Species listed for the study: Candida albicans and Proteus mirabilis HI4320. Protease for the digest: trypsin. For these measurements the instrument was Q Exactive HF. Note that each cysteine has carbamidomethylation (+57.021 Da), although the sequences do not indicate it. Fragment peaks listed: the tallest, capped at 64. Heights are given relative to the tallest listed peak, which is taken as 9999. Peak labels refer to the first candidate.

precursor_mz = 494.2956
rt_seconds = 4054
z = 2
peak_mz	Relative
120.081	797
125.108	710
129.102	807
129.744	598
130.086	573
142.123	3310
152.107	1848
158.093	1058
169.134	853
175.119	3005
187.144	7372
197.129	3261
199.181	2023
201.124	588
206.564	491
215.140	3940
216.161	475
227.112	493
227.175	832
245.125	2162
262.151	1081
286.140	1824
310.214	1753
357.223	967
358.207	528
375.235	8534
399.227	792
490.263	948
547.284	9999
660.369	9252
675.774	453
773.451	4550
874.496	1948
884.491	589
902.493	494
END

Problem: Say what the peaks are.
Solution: 175.12 y1 +R; 262.15 y2 +S; 375.24 y3 +I; 490.26 y4 +D; 547.28 y5 +G; 660.37 y6 +I; 773.45 y7 +I; 874.50 y8 +T; 215.14 b2 +LT; 158.09 y1-NH3; 245.13 y2-NH3; 357.22 y3-H2O; 358.21 y3-NH3; 197.13 b2-H2O; 310.21 b3-H2O; 187.14 a2; 199.18 II-CO internal; 201.12 IS internal; 227.18 II internal; 286.14 IGD internal; 399.23 IIGD internal

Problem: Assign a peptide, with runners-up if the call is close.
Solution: {"LTIIGDISR": "99%"}

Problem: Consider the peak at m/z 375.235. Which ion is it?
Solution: The peak at m/z 375.235 is assigned to y3, which represents the last 3 residues (ISR), charge 1+.

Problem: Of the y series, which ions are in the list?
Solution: y1, y2, y3, y4, y5, y6, y7 and y8.